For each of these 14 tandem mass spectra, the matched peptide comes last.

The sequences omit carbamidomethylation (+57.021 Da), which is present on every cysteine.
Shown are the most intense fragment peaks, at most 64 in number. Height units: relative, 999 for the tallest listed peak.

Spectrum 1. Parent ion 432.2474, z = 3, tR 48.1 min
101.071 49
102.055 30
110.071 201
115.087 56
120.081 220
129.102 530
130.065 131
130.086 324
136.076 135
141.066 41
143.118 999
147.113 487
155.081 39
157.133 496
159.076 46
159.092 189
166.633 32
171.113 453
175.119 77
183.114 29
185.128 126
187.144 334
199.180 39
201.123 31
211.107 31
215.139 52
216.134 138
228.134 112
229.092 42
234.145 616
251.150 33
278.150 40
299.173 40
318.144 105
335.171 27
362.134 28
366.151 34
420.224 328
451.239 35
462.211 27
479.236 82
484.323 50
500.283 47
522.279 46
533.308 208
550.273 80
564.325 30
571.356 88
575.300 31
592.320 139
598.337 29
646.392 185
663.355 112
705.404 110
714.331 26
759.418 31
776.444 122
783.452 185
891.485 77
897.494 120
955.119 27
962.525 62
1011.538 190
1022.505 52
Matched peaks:
110.071	immonium H
129.102	y1-H2O
130.086	y1-NH3
143.118	a2
147.113	y1
157.133	internal-AL-CO
159.092	immonium W
171.113	b2
185.128	internal-AL
216.134	y2-H2O
228.134	internal-LN
229.092	internal-NN
234.145	y2
251.150	internal-HL
299.173	internal-ALN
366.151	internal-NNH
420.224	y3
479.236	internal-LNNH
500.283	internal-LLWS
533.308	y4
598.337	y10^2+
646.392	y5
783.452	y6
897.494	y7
1011.538	y8
Ranking:
1. VALNNHLLWSK, confident
Mods: none
Chemical formula: C60H95N17O15
Protein: T-box transcription factor TBX21 (TBX21, Q9UL17)
Residues whose order the peaks leave open: none

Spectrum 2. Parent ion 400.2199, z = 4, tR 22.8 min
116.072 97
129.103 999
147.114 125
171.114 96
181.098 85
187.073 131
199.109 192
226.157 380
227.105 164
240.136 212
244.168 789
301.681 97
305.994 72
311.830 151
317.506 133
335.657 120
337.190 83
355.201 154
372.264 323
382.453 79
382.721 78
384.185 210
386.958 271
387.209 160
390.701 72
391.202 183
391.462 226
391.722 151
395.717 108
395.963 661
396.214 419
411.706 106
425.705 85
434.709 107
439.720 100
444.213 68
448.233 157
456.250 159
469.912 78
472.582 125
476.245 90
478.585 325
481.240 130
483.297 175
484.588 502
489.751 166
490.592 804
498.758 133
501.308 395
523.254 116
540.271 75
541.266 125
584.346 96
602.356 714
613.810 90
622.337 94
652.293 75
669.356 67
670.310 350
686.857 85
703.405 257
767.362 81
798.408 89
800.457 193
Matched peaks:
129.103	y1-H2O
147.114	y1
171.114	internal-PT-CO
181.098	internal-PT-H2O
187.073	internal-GE
199.109	internal-PT
226.157	b2
227.105	internal-PE
244.168	y2
301.681	y5^2+
337.190	b3-H2O
355.201	b3
372.264	y3
390.701	b7-H2O^2+
395.717	precursor-H2O^4+
395.963	precursor-NH3^4+
396.214	precursor-NH3^4+ M+1
439.720	b8-NH3^2+
444.213	internal-EKGE
448.233	b8^2+
456.250	y8-H2O^2+
483.297	b4
484.588	b13^3+
489.751	b9-H2O^2+
490.592	y13^3+
498.758	b9^2+
501.308	y4
540.271	b10-H2O^2+
541.266	internal-PEKGE
584.346	y5-H2O
602.356	y5
613.810	b11^2+
622.337	y11^2+
669.356	b6
670.310	internal-PEKGEE
686.857	y12^2+
703.405	y6
798.408	b7
800.457	y7
Ranking:
1. KPEKGEEPTTEKPK, confident
Mods: none
Chemical formula: C69H116N18O25
Protein: Regulator of nonsense transcripts 3A (UPF3A, Q9H1J1)
Residues whose order the peaks leave open: G5-E6

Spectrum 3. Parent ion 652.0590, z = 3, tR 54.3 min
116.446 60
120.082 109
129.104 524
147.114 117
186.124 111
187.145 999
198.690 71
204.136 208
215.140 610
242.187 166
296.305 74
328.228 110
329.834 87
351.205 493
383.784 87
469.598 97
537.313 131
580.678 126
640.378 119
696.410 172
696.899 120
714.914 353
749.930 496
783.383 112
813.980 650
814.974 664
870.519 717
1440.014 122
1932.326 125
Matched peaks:
120.082	immonium F
129.104	y1-H2O
147.114	y1
186.124	y2-H2O
187.145	a2
204.136	y2
215.140	b2
242.187	internal-IK
328.228	b3
351.205	y3
696.410	b12^2+
749.930	y13^2+
813.980	y14^2+
870.519	y15^2+
Ranking:
1. TLIKAYGIRFDIIVFGK, fairly confident
Mods: none
Chemical formula: C95H152N22O22
Protein: P2X purinoceptor 4 (P2RX4, Q99571)
Residues whose order the peaks leave open: T1-L2, A5-I12, I13-V14

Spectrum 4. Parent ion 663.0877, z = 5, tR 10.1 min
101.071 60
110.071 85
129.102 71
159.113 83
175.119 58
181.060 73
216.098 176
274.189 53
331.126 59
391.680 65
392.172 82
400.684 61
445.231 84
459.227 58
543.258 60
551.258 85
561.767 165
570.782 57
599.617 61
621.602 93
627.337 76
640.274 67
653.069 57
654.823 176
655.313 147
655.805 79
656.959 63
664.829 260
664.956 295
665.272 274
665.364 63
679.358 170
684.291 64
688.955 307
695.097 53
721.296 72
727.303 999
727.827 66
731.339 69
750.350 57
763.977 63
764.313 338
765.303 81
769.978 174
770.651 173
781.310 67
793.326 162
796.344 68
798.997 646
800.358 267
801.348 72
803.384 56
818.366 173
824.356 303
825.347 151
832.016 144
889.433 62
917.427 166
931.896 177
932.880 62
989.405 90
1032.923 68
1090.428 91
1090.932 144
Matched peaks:
101.071	immonium Q
110.071	immonium H
175.119	y1
216.098	internal-SQ
331.126	internal-SQD
400.684	b8-H2O^2+
459.227	b4
561.767	y10^2+
621.602	y17^3+
688.955	y19^3+
727.303	y20^3+
731.339	b7
750.350	y7
769.978	y21^3+
798.997	y22^3+
800.358	b8-H2O
801.348	b8-NH3
818.366	b8
824.356	y15^2+
832.016	y23^3+
889.433	y8-NH3
917.427	b9
931.896	y17^2+
989.405	y18^2+
1032.923	y19^2+
1090.428	y20^2+
1090.932	y20^2+ M+1
Ranking:
1. TSRNQGSSVSQDSDSQGHSEDSERWSGSASR, fairly confident
Mods: none
Chemical formula: C127H199N47O58
Protein: Filaggrin (FLG, P20930)
Residues whose order the peaks leave open: T1-N4, Q5-S7, S15-Q16, G17-D21, S22-R24, W25-S30

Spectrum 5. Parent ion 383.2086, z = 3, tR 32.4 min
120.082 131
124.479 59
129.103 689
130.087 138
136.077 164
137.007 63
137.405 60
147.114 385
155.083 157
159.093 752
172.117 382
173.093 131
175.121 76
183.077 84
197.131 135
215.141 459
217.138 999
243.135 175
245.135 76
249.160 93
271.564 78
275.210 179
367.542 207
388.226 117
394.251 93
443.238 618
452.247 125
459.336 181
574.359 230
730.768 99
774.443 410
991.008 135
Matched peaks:
129.103	y1-H2O
130.087	y1-NH3
147.114	y1
215.141	internal-LE-CO
217.138	a2
243.135	internal-LE
245.135	b2
275.210	y2
443.238	y8-H2O^2+
452.247	y8^2+
459.336	y4
574.359	y5
774.443	y7
Ranking:
1. MLEAEN[Deamidated]ALKK, confident
Mods: deamidation on N6
Chemical formula: C49H86N12O17S
Protein: Rho GTPase-activating protein 29 (ARHGAP29, Q52LW3)
Residues whose order the peaks leave open: M1-L2, A4-E5, A7-L8

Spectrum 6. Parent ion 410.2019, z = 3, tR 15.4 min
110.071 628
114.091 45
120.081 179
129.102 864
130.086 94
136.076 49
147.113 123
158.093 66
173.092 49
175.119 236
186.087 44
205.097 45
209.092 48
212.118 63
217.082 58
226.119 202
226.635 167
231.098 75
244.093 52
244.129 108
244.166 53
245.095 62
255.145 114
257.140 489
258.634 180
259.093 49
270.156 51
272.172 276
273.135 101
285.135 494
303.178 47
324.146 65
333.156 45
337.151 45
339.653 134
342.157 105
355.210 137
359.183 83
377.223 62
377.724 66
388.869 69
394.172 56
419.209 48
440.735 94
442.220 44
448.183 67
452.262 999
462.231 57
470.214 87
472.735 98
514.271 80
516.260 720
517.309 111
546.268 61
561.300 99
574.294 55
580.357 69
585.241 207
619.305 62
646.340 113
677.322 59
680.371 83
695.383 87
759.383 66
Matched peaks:
110.071	immonium H
120.081	immonium F
158.093	y1-NH3
175.119	y1
186.087	internal-GQ
205.097	internal-FG
226.635	y4-CH4SO^2+
244.093	internal-QD
244.129	internal-DK
245.095	internal-PM[Oxidation]
255.145	y2-NH3
257.140	a2
258.634	y4^2+
272.172	y2
285.135	b2
324.146	b3-H2O
333.156	internal-FGQ
342.157	b3
355.210	y3-CH4SO
388.869	precursor-CH4SO^3+
419.209	y3
440.735	y8-CH4SO^2+
442.220	a4
448.183	internal-FGQD
452.262	y4-CH4SO
470.214	b4
472.735	y8^2+
514.271	y9-CH4SO^2+
516.260	y4
546.268	y9^2+
580.357	y5-CH4SO
585.241	b5
695.383	y6-CH4SO
759.383	y6
Ranking:
1. HFGQDKPM[Oxidation]PR, confident
Mods: oxidation on M8
Chemical formula: C53H81N17O15S
Protein: 17-beta-hydroxysteroid dehydrogenase type 2 (HSD17B2, P37059)
Residues whose order the peaks leave open: none

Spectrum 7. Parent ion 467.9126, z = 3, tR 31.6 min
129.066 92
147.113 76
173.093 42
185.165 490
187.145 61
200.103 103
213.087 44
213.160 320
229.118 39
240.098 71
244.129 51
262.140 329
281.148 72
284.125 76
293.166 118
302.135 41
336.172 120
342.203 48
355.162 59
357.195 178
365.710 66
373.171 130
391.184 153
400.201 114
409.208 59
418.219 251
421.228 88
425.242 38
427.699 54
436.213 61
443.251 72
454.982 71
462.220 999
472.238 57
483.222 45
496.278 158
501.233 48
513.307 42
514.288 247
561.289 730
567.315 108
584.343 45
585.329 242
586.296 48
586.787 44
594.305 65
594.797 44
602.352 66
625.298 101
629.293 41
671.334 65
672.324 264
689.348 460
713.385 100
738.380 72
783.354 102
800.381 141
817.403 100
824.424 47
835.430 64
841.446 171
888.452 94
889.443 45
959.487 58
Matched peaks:
147.113	y1
173.093	internal-TA
185.165	a2
200.103	internal-AQ
213.160	b2
229.118	internal-VQ[Deamidated]
244.129	y2-H2O
262.140	y2
281.148	y5^2+
284.125	internal-Q[Deamidated]TA-H2O
302.135	internal-Q[Deamidated]TA
336.172	y6-H2O^2+
342.203	b3
373.171	y3-H2O
391.184	y3
400.201	y7-H2O^2+
409.208	y7^2+
425.242	b4-H2O
436.213	y8-NH3^2+
443.251	b4
462.220	y4
496.278	b5-H2O
514.288	b5
561.289	y5
567.315	b6-H2O
585.329	b6
671.334	y6-H2O
672.324	y6-NH3
689.348	y6
713.385	b7
800.381	y7-NH3
817.403	y7
824.424	b8-NH3
841.446	b8
888.452	y8
959.487	y9
Ranking:
1. LVQ[Deamidated]TAAQQVAEDK, confident
Mods: deamidation on Q3
Chemical formula: C59H100N16O23
Protein: Protein Hikeshi (HIKESHI, Q53FT3)
Residues whose order the peaks leave open: L1-V2

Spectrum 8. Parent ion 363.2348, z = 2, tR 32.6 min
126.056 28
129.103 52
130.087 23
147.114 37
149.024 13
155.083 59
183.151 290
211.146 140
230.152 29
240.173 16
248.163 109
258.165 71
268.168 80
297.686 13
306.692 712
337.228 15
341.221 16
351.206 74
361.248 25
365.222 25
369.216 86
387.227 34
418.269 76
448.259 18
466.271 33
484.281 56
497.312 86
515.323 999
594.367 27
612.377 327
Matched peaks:
129.103	y1-H2O
130.087	y1-NH3
147.114	y1
155.083	internal-PG
183.151	a2
211.146	b2
230.152	y2-H2O
248.163	y2
258.165	y5^2+
268.168	internal-PGL
297.686	y6-H2O^2+
306.692	y6^2+
337.228	a4
361.248	y3
365.222	b4
369.216	internal-PGLT
418.269	y4
466.271	internal-PPGLT
497.312	y5-H2O
515.323	y5
594.367	y6-H2O
612.377	y6
Ranking:
1. LPPGLTK, confident
Mods: none
Chemical formula: C34H60N8O9
Protein: Regulator of nonsense transcripts 3A (UPF3A, Q9H1J1)
Residues whose order the peaks leave open: none

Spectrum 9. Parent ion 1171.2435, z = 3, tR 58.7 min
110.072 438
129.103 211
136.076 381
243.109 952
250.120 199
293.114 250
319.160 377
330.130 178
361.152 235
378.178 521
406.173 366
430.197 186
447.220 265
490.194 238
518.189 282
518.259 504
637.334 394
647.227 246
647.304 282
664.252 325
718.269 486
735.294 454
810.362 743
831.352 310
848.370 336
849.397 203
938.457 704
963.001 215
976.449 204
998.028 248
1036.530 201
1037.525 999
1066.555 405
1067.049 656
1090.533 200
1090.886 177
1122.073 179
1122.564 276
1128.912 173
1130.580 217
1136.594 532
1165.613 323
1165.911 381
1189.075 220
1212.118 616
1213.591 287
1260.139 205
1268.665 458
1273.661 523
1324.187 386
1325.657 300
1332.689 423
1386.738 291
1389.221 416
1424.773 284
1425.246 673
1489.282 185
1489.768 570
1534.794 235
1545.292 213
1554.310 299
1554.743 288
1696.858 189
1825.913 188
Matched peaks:
110.072	immonium H
129.103	y1-H2O
136.076	immonium Y
243.109	b3
293.114	internal-YE
319.160	y3
330.130	internal-EEA
378.178	a4
406.173	b4
430.197	y4-NH3
447.220	y4
518.189	b5-NH3
518.259	y5
637.334	y11^2+
647.227	b6-NH3
647.304	y6
664.252	b6
718.269	b7-NH3
735.294	b7
810.362	y7
831.352	b8-NH3
848.370	b8
938.457	y8
976.449	b9
998.028	y17^2+
1037.525	y9
1066.555	y18^2+
1067.049	y18^2+ M+1
1122.073	y19-NH3^2+
1130.580	y19^2+
1136.594	y10
1212.118	y20^2+
1260.139	y21-NH3^2+
1268.665	y21^2+
1273.661	y11
1324.187	y22-NH3^2+
1332.689	y22^2+
1386.738	y12
1389.221	y23^2+
1489.282	y25^2+
1545.292	y26-NH3^2+
1696.858	y14
Ranking:
1. AGNYEEALQLYQHAVQYFLHVVKYEAQGDK, confident
Mods: none
Chemical formula: C161H235N41O48
Protein: Vacuolar protein sorting-associated protein 4B (VPS4B, O75351)
Residues whose order the peaks leave open: A1-N3, A14-Q16, Y17-F18, G28-K30

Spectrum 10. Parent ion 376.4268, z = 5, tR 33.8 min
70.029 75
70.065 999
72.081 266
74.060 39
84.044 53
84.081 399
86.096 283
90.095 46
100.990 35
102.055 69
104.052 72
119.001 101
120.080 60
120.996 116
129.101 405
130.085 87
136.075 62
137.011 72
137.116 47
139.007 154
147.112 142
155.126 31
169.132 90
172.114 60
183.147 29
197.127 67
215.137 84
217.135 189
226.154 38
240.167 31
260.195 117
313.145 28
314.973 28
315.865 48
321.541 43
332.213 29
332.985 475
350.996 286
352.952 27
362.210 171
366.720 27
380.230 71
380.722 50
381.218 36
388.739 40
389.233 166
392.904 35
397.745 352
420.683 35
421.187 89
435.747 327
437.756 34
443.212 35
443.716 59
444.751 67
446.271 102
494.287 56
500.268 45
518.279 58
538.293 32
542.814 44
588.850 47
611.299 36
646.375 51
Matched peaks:
70.065	immonium P
72.081	immonium V
74.060	y1^2+
84.044	immonium E-H2O
84.081	immonium K-NH3
86.096	immonium L/I
102.055	immonium E
129.101	b2^2+
130.085	y1-NH3
147.112	y1
169.132	internal-PV-CO
197.127	internal-PV
226.154	internal-KP
240.167	b2-NH3
260.195	y2
332.213	b6-NH3^2+
362.210	y9^3+
380.230	y6^2+
388.739	b7-H2O^2+
389.233	y3
397.745	b7^2+
435.747	y7-H2O^2+
437.756	b8-NH3^2+
444.751	y7^2+
446.271	b8^2+
494.287	y8^2+
500.268	y4-H2O
518.279	y4
538.293	internal-PKPTN
542.814	y9^2+
646.375	y5
Ranking:
1. KKPKPTNPVEIKEELK, confident
Mods: none
Chemical formula: C85H148N22O25
Protein: MYND-type zinc finger-containing chromatin reader ZMYND8 (ZMYND8, Q9ULU4)
Residues whose order the peaks leave open: P3-N7

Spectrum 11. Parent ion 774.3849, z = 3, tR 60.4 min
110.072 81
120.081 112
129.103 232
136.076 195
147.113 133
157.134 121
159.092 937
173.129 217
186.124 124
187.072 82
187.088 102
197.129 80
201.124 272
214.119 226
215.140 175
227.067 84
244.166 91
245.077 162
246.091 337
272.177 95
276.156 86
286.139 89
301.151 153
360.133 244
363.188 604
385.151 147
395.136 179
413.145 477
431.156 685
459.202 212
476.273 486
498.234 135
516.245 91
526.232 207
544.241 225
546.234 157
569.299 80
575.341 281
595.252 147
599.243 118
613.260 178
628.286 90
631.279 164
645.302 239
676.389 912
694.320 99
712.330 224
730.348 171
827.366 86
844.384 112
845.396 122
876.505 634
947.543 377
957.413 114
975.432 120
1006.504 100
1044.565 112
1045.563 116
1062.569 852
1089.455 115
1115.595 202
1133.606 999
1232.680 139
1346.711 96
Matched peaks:
129.103	y1-H2O
147.113	y1
159.092	immonium W
173.129	internal-LS-CO
186.124	internal-VN-CO
187.072	internal-AD
201.124	internal-LS
214.119	internal-VN
227.067	b2-H2O
245.077	b2
246.091	internal-NM
276.156	y2
286.139	internal-VAD
301.151	internal-SVN
360.133	internal-NMN
363.188	y3
413.145	b3-H2O
431.156	b3
459.202	internal-VNMN
476.273	y4
516.245	a4
526.232	b4-H2O
544.241	b4
575.341	y5
613.260	b5-H2O
631.279	b5
676.389	y6
712.330	b6-H2O
730.348	b6
827.366	b7-NH3
844.384	b7
876.505	y8
947.543	y9
957.413	b8-H2O
975.432	b8
1044.565	y10-H2O
1045.563	y10-H2O M+1
1062.569	y10
1115.595	y11-H2O
1133.606	y11
1232.680	y12
1346.711	y13
Ranking:
1. EDWLSVNMNVADATVTVISEK, confident
Mods: none
Chemical formula: C100H161N25O36S
Protein: Amyloid beta precursor protein binding family B member 2 (APBB2, Q92870)
Residues whose order the peaks leave open: E1-D2, T14-V15

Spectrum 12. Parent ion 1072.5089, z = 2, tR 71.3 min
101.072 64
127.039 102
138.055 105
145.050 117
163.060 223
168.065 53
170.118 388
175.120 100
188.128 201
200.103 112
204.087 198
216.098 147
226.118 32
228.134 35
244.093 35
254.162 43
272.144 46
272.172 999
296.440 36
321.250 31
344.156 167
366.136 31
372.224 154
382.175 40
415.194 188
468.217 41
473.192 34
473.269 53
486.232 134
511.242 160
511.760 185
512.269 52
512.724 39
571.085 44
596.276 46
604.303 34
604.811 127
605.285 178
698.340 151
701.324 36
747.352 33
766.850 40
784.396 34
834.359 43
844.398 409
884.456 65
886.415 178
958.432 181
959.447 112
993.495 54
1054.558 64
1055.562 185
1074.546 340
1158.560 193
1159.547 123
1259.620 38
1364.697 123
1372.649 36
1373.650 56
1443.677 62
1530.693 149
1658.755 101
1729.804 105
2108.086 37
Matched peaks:
101.072	immonium Q
216.098	b2
344.156	b3
372.224	y3
415.194	b4
468.217	b5-H2O
473.269	y4
486.232	b5
596.276	b6-H2O
701.324	b7
747.352	y6
844.398	y7
958.432	y8
1158.560	y10
1372.649	y12
1373.650	y12 M+1
1443.677	y13
1530.693	y14
1658.755	y15
1729.804	y16
Ranking:
1. SQQAAQSADVSLNPCNTPQK, confident
Mods: only the fixed ones
Chemical formula: C86H142N28O34S
Protein: Centromere protein F (CENPF, P49454)
Residues whose order the peaks leave open: S1-Q2, D9-V10, S11-L12, C15-N16, P18-K20

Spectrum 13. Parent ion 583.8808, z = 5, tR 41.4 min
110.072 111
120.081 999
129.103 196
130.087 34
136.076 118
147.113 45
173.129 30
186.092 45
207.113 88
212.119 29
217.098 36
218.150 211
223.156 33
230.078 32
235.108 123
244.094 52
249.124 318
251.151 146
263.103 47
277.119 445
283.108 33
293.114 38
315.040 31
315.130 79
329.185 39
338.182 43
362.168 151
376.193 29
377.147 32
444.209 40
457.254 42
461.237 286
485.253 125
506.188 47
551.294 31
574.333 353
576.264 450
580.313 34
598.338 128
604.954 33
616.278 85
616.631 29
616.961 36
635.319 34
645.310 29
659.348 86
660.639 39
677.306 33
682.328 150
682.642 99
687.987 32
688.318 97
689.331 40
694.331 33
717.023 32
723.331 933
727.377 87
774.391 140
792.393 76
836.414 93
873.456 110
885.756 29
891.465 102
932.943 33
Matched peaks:
110.072	immonium H
120.081	immonium F
129.103	y1-H2O
130.087	y1-NH3
136.076	immonium Y
147.113	y1
207.113	a2
217.098	b2-H2O
218.150	y2
223.156	internal-IH-CO
230.078	internal-DN
235.108	b2
244.094	internal-NE
251.151	internal-IH
263.103	internal-FD
293.114	internal-YE
315.130	internal-NEA
329.185	y3-H2O
338.182	internal-SIH
362.168	y6^2+
377.147	internal-FDN
444.209	y4-NH3
457.254	a4
461.237	y4
485.253	b4
506.188	internal-FDNE
551.294	b9-H2O^2+
576.264	y5
598.338	b5
682.328	b11^2+
723.331	y6
727.377	b6
836.414	y7
Ranking:
1. FSIHIETKYEDNKGSNDTIFDNEAK, fairly confident
Mods: none
Chemical formula: C127H191N33O46
Protein: Cytoplasmic phosphatidylinositol transfer protein 1 (PITPNC1, Q9UKF7)
Residues whose order the peaks leave open: F1-S2, I3-H4, T7-D11, N12-T18, N22-E23

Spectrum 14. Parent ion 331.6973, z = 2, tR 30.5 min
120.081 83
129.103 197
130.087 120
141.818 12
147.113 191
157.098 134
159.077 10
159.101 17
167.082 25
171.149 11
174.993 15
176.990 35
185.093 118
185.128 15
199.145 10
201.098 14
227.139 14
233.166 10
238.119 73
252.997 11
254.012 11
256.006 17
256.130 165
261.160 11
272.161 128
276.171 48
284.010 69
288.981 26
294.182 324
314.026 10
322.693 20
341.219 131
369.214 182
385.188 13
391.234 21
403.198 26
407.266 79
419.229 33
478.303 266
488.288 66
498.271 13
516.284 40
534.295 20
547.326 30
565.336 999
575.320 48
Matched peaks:
120.081	immonium F
129.103	y1-H2O
130.087	y1-NH3
147.113	y1
157.098	a2
159.077	internal-SA
167.082	b2-H2O
185.093	b2
185.128	internal-AI
233.166	internal-IF-CO
238.119	b3-H2O
256.130	b3
261.160	internal-IF
272.161	internal-SAI
276.171	y2-H2O
294.182	y2
322.693	precursor-H2O^2+
341.219	a4
369.214	b4
407.266	y3
419.229	internal-SAIF
478.303	y4
488.288	a5
498.271	b5-H2O
516.284	b5
547.326	y5-H2O
565.336	y5
Ranking:
1. PSAIFK, confident
Mods: none
Chemical formula: C32H51N7O8
Protein: Protein Hikeshi (HIKESHI, Q53FT3)
Residues whose order the peaks leave open: none

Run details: Sample origin: Homo sapiens. enzyme=trypsin. Peptides were fragmented with HCD.